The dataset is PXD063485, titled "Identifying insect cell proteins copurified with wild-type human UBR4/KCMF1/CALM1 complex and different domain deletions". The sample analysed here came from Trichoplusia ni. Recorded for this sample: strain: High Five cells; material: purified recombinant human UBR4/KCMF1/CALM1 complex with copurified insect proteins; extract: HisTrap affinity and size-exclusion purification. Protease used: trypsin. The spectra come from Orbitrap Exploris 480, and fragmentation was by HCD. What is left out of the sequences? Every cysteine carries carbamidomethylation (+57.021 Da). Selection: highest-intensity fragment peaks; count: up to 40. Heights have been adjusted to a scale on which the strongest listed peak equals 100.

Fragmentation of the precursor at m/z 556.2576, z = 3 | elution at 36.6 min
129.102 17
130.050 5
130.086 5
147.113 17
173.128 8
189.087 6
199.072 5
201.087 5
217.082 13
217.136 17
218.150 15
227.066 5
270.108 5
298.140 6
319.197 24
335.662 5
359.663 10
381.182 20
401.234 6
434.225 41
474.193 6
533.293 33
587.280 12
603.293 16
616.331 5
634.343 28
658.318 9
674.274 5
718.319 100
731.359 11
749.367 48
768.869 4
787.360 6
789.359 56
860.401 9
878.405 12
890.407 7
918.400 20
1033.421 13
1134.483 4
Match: MLRSDDAEDTVDTAK
Confidence: 99%
PTMs: none | Source protein: Spectrin beta chain, non-erythrocytic 1 isoform X1 (LOC113507246, A0A7E5WZP3) | Location: 1035-1049 | Neutral mass: 1665.751 Da
Peak labels: 129.102: y1-18; 130.086: y1-17; 147.113: y1; 189.087: int(DT-28); 199.072: int(DT-18); 201.087: int(AE); 217.082: int(DT); 217.136: a2; 218.150: y2; 319.197: y3; 359.663: b6^2; 401.234: b3; 434.225: y4; 474.193: int(RSDD); 533.293: y5; 603.293: b5; 616.331: y6-18; 634.343: y6; 718.319: b6; 731.359: y7-18; 749.367: y7; 789.359: b7; 860.401: y8-18; 878.405: y8; 890.407: a8; 918.400: b8; 1033.421: b9; 1134.483: b10